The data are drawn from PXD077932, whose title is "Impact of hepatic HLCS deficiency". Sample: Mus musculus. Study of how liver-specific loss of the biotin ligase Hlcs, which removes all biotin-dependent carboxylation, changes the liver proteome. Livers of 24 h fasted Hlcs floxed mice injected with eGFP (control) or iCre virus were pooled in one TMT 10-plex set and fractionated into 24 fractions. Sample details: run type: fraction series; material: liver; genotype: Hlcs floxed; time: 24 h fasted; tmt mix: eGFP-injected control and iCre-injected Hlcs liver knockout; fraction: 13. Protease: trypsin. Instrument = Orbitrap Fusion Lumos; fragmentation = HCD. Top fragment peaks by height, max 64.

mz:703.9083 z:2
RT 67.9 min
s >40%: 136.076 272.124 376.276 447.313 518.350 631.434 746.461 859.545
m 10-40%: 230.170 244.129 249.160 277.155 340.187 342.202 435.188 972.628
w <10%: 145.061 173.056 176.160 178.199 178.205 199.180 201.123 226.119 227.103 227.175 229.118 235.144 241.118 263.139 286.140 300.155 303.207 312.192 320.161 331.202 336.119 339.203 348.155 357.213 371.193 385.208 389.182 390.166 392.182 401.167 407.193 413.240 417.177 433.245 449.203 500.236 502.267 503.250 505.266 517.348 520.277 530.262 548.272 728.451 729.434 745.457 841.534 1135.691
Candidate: DGVYILDLAAK(+229.16) - 0.99
Modified residues: a TMT 6/10/11-plex tag on K11
Theoretical neutral mass: 1405.8020 Da
Intensity explained: 90%
Bonds covered: 9 of 10
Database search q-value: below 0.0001
Species: Mus musculus
Neutral mass: 1405.802 Da
Peak labels: y1 at 376.28, y2 at 447.31, y3 at 518.35, y4 at 631.43, y5 at 746.46, y6 at 859.55, y7 at 972.63, y8 at 1135.69, b2 at 173.06, b3 at 272.12, b4 at 435.19, b5 at 548.27, y5-H2O at 728.45, y5-NH3 at 729.43, y6-H2O at 841.53, b4-H2O at 417.18, b5-H2O at 530.26, a2 at 145.06, a3 at 244.13, a4 at 407.19, a5 at 520.28, int. IL-CO at 199.18, int. LD-CO at 201.12, int. IL at 227.18, int. LD at 229.12, int. VY-CO at 235.14, int. YI-CO at 249.16, int. VY at 263.14, int. YI at 277.16, int. DLA at 300.16, int. GVY at 320.16, int. ILD at 342.20, int. DLAA at 371.19, int. LDLA at 413.24, int. GVYI at 433.25, int. YILD at 505.27, Y immonium at 136.08, intact tag at 230.17